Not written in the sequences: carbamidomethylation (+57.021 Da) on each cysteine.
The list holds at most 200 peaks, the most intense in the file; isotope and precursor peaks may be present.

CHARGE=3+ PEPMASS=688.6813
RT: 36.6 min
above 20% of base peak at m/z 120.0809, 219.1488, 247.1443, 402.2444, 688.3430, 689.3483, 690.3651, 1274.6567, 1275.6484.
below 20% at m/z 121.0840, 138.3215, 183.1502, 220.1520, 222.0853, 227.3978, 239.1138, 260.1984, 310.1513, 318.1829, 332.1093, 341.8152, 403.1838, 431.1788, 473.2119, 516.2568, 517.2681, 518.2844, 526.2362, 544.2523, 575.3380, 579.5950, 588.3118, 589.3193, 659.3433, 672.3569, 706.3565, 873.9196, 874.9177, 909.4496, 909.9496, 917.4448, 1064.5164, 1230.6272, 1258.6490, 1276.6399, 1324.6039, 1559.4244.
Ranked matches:
- VFAYATHPIFSGNAAN[Deamidated]NLR, 98%
Mods: deamidation on N16; Elemental formula: C94H138N26O27; Precursor mass error: -0.2 ppm; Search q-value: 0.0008; Protein match: Ribose-phosphate pyrophosphokinase (prs, P0A719); Protein positions: 244-262
Annotation: imm. F at 120.0809, a2+ at 219.1488, y12+ at 1274.6567, y3+ at 402.2444, b2+ at 247.1443, y17++ isotope at 909.9496, y5+ at 588.3118, y4+ at 517.2681, y17++ at 909.4496, y10+ at 1064.5164, y9+ at 917.4448, b3+ at 318.1829, y13++ at 706.3565, a2+ isotope at 220.1520, int(TH) at 239.1138, int(YATH) at 473.2119, y5+ isotope at 589.3193, y16++ at 873.9196, imm. F isotope at 121.0840, y6+ at 659.3433, int(ATH) at 310.1513

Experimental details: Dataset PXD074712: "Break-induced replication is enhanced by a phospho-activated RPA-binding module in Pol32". Species listed for the study: Escherichia coli and Saccharomyces cerevisiae. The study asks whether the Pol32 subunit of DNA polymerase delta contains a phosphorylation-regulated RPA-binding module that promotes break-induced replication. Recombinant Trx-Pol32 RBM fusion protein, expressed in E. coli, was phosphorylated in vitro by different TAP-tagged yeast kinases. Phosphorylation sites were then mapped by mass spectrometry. The sample: material: recombinant Trx-Pol32 RBM (aa 248-264) fusion protein expressed in E. coli; treatment: in vitro kinase reaction with TAP-tagged Cka2. Cleaved with trypsin. The spectra come from Orbitrap Exploris 480, and fragmentation was by HCD.